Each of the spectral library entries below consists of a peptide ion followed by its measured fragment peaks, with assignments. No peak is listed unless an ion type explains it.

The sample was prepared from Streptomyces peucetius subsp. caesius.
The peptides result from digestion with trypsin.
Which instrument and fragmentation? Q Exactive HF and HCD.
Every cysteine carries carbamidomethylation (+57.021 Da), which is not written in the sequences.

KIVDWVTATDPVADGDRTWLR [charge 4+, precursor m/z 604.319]
169.13 15 PV-CO internal
173.09 9 TA internal
175.12 22 y1
183.11 5 VT-H2O internal
185.09 5 DP-CO internal
197.13 8 PV internal
201.12 7 VT internal
213.09 7 DP internal
214.19 3 a2
217.08 4 TD internal
268.16 5 PVA internal
302.11 5 DW internal
341.25 5 b3
357.22 4 y5-H2O^2
366.22 7 y5^2
383.19 5 DPVA internal
401.18 10 VDW internal
429.23 8 y11^3
452.24 33 y7^2
456.28 5 b4
545.28 18 y9^2
594.81 9 y10^2
614.37 5 a5
634.83 5 y11-NH3^2
635.32 6 y11-NH3^2 isotope
642.36 19 b5
643.34 100 y11^2
700.85 7 y12^2
713.44 4 a6
731.43 3 y5
741.43 9 b6
751.38 10 y13^2
786.90 9 y14^2
824.46 6 b7-H2O
828.41 4 y15-H2O^2
837.42 9 y15^2
842.48 4 b7
1072.51 6 y9-NH3
Confidence in the match: near certain

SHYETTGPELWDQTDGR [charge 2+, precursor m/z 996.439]
158.09 3 y1-NH3
175.12 6 y1
197.10 10 a2
207.09 6 b2-H2O
225.10 100 b2
232.14 37 y2
244.09 2 DQ internal
273.13 2 HY-CO internal
293.11 3 YE internal
301.13 4 HY internal
347.17 4 y3
370.15 9 b3-H2O
388.16 46 b3
394.16 2 YET internal
448.22 4 y4
489.21 3 a4
517.20 21 b4
558.26 3 b10^2
559.25 4 y5-NH3
576.27 28 y5
600.24 6 b5-H2O
618.26 6 b5
691.30 12 y6
701.29 6 b6-H2O
719.29 2 b6
758.31 5 b7-H2O
776.32 4 b7
877.38 10 y7
987.93 2 prec-NH3^2
990.46 7 y8
1002.42 2 b9
1115.50 4 b10
1216.56 26 y10
1273.58 29 y11
1301.58 2 b11
1356.62 3 y12-H2O
1374.63 22 y12
1416.59 2 b12
1457.68 2 y13-H2O
1475.68 23 y13
1586.71 5 y14-H2O
1604.71 17 y14
1750.76 2 y15-NH3
1767.79 22 y15
Confidence in the match: near certain

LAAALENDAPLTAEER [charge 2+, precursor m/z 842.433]
143.08 4 AA internal
157.11 6 y1-H2O
157.13 23 a2
169.10 7 AP internal
175.12 24 y1
185.13 49 b2
187.07 4 DA internal
211.14 13 PL internal
214.12 23 AAA internal
215.14 7 LT internal
243.13 11 LE internal
256.17 65 b3
282.18 7 APL internal
299.21 23 a4
304.16 20 y2
314.17 4 ALE internal
327.20 35 b4
412.29 8 a5
433.20 8 y3
440.29 6 b5
504.24 11 y4
605.28 11 y5
718.38 5 y6
798.39 8 b8
815.43 100 y7
869.43 6 b9
886.46 64 y8
1001.50 25 y9
1115.53 50 y10
1226.56 12 y11-H2O
1244.58 46 y11
1357.66 26 y12
1428.69 8 y13
Confidence in the match: near certain

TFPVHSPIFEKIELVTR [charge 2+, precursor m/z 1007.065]
169.13 16 PV-CO internal
175.12 9 y1
197.11 2 HS-CO internal
197.13 9 PV internal
221.13 23 a2
225.10 24 HS internal
237.13 3 VH internal
249.12 20 b2
276.17 4 y2
334.19 18 PVH internal
346.18 7 b3
421.22 15 PVHS internal
445.25 4 b4
487.25 3 PIFE internal
488.32 11 y4
554.31 7 a5
564.29 6 b5-H2O
582.30 9 b5
617.36 5 y5
651.32 8 b6-H2O
669.33 12 b6
672.90 9 y11^2
716.41 6 y12^2
730.44 6 y6
775.94 20 y13-H2O^2
784.94 18 y13^2
858.54 11 y7
874.00 15 y15-H2O^2
883.01 29 y15^2
987.58 6 y8
1134.66 10 y9
1247.72 4 y10
1327.77 3 y11-NH3
1344.79 100 y11
1414.79 5 y12-NH3
1431.82 60 y12
1551.87 4 y13-NH3
1568.88 25 y13
1764.99 4 y15
Confidence in the match: near certain

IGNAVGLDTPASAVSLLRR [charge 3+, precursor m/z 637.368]
141.07 5 AS-H2O internal
141.10 4 PA-CO internal
143.12 16 a2
158.09 11 y1-NH3
159.08 5 AS internal
169.10 5 PA internal
171.11 20 b2
172.07 13 GN internal
175.12 35 y1
186.09 7 NA internal
217.08 5 DT internal
243.11 27 GNA internal
285.16 36 b3
286.14 7 GLD internal
328.20 14 a4
342.18 9 GNAV internal
356.19 20 b4
387.19 5 GLDT internal
526.81 4 y10-NH3^2
535.33 16 y10^2
577.34 5 y11-NH3^2
585.85 78 y11^2
627.39 5 y5-NH3
643.37 14 y12^2
699.90 8 y13^2
719.41 7 y14-H2O^2
728.42 100 y14^2
768.95 6 y15-H2O^2
777.95 42 y15^2
813.46 9 y16^2
899.00 10 y18^2
955.57 5 y9-NH3
1069.64 6 y10
Confidence in the match: near certain